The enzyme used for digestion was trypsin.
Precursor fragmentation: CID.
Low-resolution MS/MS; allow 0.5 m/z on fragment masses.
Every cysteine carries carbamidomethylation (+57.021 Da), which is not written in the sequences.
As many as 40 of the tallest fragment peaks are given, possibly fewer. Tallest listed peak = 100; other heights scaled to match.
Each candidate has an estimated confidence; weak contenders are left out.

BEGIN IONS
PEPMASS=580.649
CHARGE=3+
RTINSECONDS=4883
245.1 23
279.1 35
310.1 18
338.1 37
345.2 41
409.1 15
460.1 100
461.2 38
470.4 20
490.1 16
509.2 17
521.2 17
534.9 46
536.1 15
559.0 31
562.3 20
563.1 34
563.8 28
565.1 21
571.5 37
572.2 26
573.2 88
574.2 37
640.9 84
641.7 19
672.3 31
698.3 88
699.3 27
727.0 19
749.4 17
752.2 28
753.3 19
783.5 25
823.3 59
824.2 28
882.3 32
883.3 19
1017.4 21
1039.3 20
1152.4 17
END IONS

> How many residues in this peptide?
Peptide length = 15 residues.

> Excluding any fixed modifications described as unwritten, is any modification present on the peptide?
The answer is no.

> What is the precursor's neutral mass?
Result 1738.925 Da; calc: (m/z − 1.00728) × 3.

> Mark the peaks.
345.2 = y3; 460.1 = y4; 573.2 = y5; 672.3 = y6; 559.0 = y9(2+); 470.4 = b8(2+); 534.9 = b9(2+); 640.9 = b11(2+); 698.3 = b12(2+); 727.0 = b13(2+); 783.5 = b14(2+); 461.2 = y4 13C; 574.2 = y5 13C

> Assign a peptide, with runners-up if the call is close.
KLPDGLWEEVLDGLR
Posterior probability: 0.99
Alternatives: n/a

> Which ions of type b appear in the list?
b8, b9, b11, b12, b13 and b14.